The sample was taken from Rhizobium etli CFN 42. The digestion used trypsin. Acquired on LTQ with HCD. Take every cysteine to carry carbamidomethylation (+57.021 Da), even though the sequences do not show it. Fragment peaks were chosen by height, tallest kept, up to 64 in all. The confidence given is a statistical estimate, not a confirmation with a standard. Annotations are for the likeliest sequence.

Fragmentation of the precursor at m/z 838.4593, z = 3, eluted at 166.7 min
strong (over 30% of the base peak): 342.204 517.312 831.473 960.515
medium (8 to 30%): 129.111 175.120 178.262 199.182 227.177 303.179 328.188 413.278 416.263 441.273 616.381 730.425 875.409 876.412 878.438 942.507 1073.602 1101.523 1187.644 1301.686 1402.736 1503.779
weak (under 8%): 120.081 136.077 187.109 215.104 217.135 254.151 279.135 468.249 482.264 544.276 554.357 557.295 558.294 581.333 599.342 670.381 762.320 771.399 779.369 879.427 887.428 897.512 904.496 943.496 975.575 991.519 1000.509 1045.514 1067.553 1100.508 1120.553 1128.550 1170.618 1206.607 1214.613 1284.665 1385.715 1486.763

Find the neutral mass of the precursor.
The neutral mass is 2512.356 Da, from (m/z − 1.00728) × 3.

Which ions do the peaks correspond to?
y_1 +R at 175.120, y_2 +Q at 303.179, y_3 +L at 416.263, y_4 +T at 517.312, y_5 +V at 616.381, y_6 +N at 730.425, y_7 +T at 831.473, y_8 +E at 960.515, y_9 +I at 1073.602, y_10 +N at 1187.644, y_11 +N at 1301.686, y_12 +T at 1402.736, y_13 +T at 1503.779, b_2 +IL at 227.177, b_3 +D at 342.204, b_4 +V at 441.273, b_5 +I at 554.357, b_10 at 897.512, y_8-18 at 942.507, y_8-17 at 943.496, y_10-17 at 1170.618, y_11-17 at 1284.665, y_12-17 at 1385.715, y_13-17 at 1486.763, a_2 at 199.182, a_4 at 413.278, int DV-28 at 187.109, int DV at 215.104, int LDV at 328.188

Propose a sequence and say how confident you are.
1) ILDVISAAGGLTTNNIETNVTLQR | 99%

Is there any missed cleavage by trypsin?
None.